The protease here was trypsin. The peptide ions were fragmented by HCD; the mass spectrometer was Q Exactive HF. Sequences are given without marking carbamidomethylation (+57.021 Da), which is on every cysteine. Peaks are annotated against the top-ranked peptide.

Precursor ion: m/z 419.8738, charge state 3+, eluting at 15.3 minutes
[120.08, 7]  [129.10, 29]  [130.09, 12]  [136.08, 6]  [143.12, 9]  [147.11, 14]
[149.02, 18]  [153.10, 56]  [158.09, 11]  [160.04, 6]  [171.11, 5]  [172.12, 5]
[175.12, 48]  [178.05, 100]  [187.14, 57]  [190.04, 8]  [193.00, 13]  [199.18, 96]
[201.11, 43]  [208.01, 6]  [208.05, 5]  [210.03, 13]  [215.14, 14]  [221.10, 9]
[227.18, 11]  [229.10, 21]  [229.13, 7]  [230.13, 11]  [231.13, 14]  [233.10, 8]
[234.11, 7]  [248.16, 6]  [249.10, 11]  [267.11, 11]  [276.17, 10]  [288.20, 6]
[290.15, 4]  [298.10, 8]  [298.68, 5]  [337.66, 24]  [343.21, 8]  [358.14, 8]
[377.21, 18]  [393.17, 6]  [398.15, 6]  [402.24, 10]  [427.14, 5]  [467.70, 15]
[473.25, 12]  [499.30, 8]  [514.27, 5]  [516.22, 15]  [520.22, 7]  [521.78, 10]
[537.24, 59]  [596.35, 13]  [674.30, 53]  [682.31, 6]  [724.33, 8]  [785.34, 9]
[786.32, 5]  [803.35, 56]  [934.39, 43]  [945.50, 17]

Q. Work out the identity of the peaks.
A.
| m/z | ion |
|---|---|
| 175.12 | y1+ +R |
| 276.17 | y2+ +T |
| 377.21 | y3+ +T |
| 537.24 | y4+ +C |
| 674.30 | y5+ +H |
| 337.66 | y5++ |
| 803.35 | y6+ +E |
| 934.39 | y7+ +M |
| 467.70 | y7++ |
| 516.22 | y8++ +P |
| 227.18 | b2+ +LI |
| 158.09 | y1-NH3+ |
| 520.22 | y4-NH3+ |
| 785.34 | y6-H2O+ |
| 786.32 | y6-NH3+ |
| 393.17 | y6-H2O++ |
| 199.18 | a2+ |
| 201.11 | int(PM-CO) |
| 229.10 | int(PM) |
| 249.10 | int(EH-H2O) |
| 267.11 | int(EH) |
| 298.10 | int(HC) |
| 358.14 | int(PME) |
| 398.15 | int(MEH) |
| 427.14 | int(EHC) |

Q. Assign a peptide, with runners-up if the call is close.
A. LIPMEHCTTR
Estimated confidence: 99%
Alternatives: none

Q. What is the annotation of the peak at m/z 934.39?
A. Ion: y7+. m/z: 934.39. Corresponds to the last 7 residues (MEHCTTR), charge 1+.

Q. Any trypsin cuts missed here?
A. No, none.

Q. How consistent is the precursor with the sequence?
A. Referenced to the computed m/z of 419.8741, the error is -0.8 ppm.

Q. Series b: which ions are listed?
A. b2.